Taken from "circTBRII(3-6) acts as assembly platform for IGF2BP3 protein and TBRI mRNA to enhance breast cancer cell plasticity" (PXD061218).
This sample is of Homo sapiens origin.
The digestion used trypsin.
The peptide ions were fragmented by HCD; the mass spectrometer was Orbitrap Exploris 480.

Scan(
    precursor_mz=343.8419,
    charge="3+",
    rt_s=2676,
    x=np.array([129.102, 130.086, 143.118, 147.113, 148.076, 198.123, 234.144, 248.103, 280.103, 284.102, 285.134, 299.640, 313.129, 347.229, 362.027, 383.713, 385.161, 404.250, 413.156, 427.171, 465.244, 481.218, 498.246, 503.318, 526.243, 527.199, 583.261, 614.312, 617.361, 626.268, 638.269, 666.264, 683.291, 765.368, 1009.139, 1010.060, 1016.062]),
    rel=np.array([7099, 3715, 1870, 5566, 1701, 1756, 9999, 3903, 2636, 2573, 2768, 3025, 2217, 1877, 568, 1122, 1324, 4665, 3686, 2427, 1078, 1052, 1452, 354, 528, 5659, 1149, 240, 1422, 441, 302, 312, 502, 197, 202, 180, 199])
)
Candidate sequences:
* EYFWGLSK: 90%
Elemental formula: C51H68N10O13
Calculated mass: 1028.4967 Da
Bonds covered: 4 of 7
Protein: Platelet-activating factor acetylhydrolase (PLA2G7, Q13093)
Protein positions: 102-109
Interpreted peaks:
- 129.102: y1-H2O+
- 130.086: y1-NH3+
- 147.113: y1+
- 234.144: y2+
- 347.229: y3+
- 404.250: y4+